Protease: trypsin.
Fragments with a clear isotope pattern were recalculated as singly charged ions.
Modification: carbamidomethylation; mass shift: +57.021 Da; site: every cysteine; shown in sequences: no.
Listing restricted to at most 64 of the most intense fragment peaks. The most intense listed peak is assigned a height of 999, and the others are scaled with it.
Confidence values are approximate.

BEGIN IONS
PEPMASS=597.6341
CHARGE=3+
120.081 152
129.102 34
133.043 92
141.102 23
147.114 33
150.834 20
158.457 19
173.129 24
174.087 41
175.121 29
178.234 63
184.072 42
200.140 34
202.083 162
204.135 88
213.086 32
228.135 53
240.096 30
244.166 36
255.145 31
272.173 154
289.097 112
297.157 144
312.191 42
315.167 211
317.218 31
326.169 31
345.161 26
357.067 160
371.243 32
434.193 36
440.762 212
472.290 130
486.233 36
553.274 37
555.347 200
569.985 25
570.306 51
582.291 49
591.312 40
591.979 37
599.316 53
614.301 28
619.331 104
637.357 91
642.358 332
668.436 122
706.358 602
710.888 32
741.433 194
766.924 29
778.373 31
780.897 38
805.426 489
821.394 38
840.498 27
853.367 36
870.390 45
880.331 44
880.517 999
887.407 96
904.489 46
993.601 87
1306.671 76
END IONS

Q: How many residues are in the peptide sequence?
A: 16 residues long.

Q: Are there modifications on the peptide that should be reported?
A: Yes, it carries oxidation on M12.

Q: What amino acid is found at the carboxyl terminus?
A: R, arginine.

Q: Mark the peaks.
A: 175.12 (y1+), 272.17 (y2+), 371.24 (y3+), 472.29 (y4+), 619.33 (y5+), 706.36 (y6+), 805.43 (y7+), 904.49 (y8+), 228.14 (b2+), 486.23 (b5+), 599.32 (b6+), 887.41 (b8+), 255.15 (y2-NH3+), 642.36 (y6-CH4SO+), 840.50 (y8-CH4SO+), 582.29 (b6-NH3+), 200.14 (a2+), 133.04 (imm(C(cam)))

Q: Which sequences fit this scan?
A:
1. LNNSGLCQVVSM[Oxidation]TVPR, fairly high

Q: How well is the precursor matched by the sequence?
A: The calculated value is m/z 597.6344, and the resulting error is -0.6 ppm.

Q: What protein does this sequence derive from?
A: Coronin (LOC118275221, A0A9R0EXD6, Spodoptera frugiperda), residues 396 to 411; the same sequence is also encoded elsewhere (other genes: 2).